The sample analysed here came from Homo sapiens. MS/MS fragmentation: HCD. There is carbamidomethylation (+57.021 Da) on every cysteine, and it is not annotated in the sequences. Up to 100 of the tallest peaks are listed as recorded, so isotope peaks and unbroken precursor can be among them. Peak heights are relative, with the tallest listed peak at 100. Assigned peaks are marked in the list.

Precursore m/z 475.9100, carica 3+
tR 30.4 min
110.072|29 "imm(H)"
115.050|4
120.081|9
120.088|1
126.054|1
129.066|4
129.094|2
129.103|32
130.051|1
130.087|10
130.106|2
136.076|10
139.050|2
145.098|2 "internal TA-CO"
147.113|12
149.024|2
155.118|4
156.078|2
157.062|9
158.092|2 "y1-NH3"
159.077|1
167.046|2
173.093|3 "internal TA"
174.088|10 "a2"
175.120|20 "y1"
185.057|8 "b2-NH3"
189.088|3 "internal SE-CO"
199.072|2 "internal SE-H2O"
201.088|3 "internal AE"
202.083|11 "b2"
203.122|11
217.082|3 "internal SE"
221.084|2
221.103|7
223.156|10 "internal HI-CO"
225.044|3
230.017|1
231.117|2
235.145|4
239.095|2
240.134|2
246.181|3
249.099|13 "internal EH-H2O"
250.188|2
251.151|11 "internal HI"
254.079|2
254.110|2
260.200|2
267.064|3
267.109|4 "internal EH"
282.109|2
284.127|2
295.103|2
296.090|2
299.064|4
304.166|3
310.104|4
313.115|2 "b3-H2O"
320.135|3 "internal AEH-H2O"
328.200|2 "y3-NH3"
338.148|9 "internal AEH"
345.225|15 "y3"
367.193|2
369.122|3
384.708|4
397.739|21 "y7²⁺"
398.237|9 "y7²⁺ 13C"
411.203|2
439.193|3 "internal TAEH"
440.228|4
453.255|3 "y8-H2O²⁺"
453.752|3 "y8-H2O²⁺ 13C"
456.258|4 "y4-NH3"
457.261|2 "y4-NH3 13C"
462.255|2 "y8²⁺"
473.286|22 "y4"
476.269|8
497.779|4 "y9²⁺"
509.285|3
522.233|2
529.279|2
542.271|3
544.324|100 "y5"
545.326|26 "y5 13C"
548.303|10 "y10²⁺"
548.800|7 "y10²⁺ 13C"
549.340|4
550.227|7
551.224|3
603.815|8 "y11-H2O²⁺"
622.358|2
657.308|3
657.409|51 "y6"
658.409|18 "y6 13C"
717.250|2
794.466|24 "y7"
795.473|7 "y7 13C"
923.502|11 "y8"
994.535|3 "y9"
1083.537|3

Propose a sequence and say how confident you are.
NSETAEHIAQGLR
How sure: 0.99
Also possible: none

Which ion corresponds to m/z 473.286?
m/z 473.286 = y4; the last 4 residues (QGLR), charge 1+.